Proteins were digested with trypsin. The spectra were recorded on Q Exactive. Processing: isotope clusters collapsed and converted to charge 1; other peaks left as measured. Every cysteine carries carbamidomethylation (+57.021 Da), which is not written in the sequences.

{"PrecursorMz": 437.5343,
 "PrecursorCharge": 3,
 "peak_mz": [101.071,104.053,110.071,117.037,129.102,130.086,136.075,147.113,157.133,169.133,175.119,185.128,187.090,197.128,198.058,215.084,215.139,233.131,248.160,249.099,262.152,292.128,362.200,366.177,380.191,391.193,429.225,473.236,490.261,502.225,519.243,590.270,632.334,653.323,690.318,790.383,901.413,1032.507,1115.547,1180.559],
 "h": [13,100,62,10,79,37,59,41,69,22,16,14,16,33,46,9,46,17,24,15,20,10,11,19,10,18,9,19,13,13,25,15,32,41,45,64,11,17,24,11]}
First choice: MM(ox)LEHYQNTK
Est. probability: 65%
Not ruled out: M(ox)MLEHYQNTK (35%)
Assigned peaks, taking the likeliest candidate: 104.05 is immonium M; 129.10 is y1-H2O; 790.38 is y6; 110.07 is immonium H; 136.08 is immonium Y; 653.32 is y5; 147.11 is y1; 130.09 is y1-NH3; 248.16 is y2; 1115.55 is y9-CH4SO; 473.24 is y4-NH3; 1032.51 is y8; 590.27 is y9++; 490.26 is y4; 101.07 is immonium Q; 901.41 is y7-H2O; 362.20 is y3; 292.13 is internal-YQ; 380.19 is internal-LEH; 215.08 is b2-CH4SO